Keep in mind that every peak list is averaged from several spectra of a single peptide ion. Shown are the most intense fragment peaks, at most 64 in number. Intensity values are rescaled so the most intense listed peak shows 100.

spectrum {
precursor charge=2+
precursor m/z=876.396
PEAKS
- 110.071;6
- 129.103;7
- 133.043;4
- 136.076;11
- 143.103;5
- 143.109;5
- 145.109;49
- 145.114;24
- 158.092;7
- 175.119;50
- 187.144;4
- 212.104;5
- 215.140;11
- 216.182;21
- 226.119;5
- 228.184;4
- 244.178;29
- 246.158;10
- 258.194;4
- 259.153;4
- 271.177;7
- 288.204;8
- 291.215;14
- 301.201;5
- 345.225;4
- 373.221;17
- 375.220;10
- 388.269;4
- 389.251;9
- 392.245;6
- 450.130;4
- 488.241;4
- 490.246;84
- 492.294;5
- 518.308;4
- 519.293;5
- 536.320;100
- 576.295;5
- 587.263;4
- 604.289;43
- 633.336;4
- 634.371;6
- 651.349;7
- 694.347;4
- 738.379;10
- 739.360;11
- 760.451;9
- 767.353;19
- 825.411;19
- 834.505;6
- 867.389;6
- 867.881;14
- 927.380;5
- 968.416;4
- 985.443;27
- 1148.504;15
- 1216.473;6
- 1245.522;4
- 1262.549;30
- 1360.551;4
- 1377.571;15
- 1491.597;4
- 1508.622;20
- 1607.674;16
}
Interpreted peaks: 175.119 is y1 +R, 288.204 is y2 +I, 389.251 is y3 +T, 536.320 is y4 +F, 651.349 is y5 +D, 738.379 is y6 +S, 825.411 is y7 +S, 985.443 is y8 +C(cam), 1148.504 is y9 +Y, 1262.549 is y10 +N, 1377.571 is y11 +D, 1508.622 is y12 +M, 244.178 is b1 +(itraq4)-V, 375.220 is b2 +M, 490.246 is b3 +D, 604.289 is b4 +N, 767.353 is b5 +Y, 927.380 is b6 +C(cam), 1216.473 is b9 +SSD, 158.092 is y1-NH3, 271.177 is y2-NH3, 518.308 is y4-H2O, 519.293 is y4-NH3, 633.336 is y5-H2O, 968.416 is y8-NH3, 1245.522 is y10-NH3, 1360.551 is y11-NH3, 1491.597 is y12-NH3, 587.263 is b4-NH3, 216.182 is a1, 576.295 is a4, 739.360 is a5, 867.389 is p-H2O(2+), 867.881 is p-NH3(2+), 187.144 is internal TI-CO, 215.140 is internal TI, 450.130 is internal C(cam)SSD, 133.043 is immonium C(cam), 136.076 is immonium Y, 145.109 is cleaved tag
Interpretation: (itraq4)-VMDNYC(cam)SSDFTIR [0.99]
Molecular formula: C71[13C]3H114N19[15N]O25S2
Theoretical neutral mass: 1750.7776 Da
Matched intensity: 80%

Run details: This sample is of Plasmodium falciparum origin. Method used for fragmentation: HCD.